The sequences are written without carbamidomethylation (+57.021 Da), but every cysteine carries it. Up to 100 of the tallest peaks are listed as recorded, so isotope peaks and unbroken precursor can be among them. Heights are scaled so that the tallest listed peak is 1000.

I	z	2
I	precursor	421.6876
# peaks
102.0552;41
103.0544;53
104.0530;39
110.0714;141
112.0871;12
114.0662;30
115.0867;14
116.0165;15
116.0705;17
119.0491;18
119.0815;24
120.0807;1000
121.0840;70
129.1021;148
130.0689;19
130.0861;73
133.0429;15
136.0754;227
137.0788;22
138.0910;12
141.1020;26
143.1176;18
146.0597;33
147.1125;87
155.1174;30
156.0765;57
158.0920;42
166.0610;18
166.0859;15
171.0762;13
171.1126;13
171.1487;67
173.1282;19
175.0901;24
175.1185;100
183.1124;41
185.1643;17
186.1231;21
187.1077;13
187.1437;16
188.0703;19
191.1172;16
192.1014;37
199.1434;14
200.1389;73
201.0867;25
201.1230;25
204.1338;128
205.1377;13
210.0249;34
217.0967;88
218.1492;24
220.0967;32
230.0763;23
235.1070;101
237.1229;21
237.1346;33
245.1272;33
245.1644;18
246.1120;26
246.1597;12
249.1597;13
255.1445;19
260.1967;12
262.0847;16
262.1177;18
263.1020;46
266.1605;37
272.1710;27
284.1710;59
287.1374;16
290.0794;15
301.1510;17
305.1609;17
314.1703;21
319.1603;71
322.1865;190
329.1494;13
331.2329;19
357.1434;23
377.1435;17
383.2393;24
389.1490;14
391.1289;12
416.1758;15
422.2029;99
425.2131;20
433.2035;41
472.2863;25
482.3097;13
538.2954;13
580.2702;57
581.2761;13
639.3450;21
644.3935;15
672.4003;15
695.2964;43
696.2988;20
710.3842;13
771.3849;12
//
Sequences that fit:
- FDFNDGK, near certain, 99%
Elemental formula: C38H51N9O13; Calculated mass: 841.3606 Da; Precursor error: +0.0 ppm; Explained intensity: 43%; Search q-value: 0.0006; Cleavage: one end was not made by the enzyme; Order not shown by the fragments: none
Peak identities:
| m/z | ion |
|---|---|
| 120.0807 | F immonium |
| 129.1021 | y1-H2O |
| 204.1338 | y2 |
| 235.1070 | a2 |
| 147.1125 | y1 |
| 130.0861 | y1-NH3 |
| 319.1603 | y3 |
| 121.0840 | F immonium M+1 |
| 580.2702 | y5 |
| 263.1020 | b2 |
| 695.2964 | y6 |
| 433.2035 | y4 |
| 186.1231 | y2-H2O |
| 696.2988 | y6 M+1 |
| 377.1435 | int DFN |
| 301.1510 | y3-H2O |
| 416.1758 | y4-NH3 |
| 187.1077 | y2-NH3 |
| 581.2761 | y5 M+1 |
| 205.1377 | y2 M+1 |

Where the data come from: Sample species: Rattus norvegicus. For digestion, trypsin was used.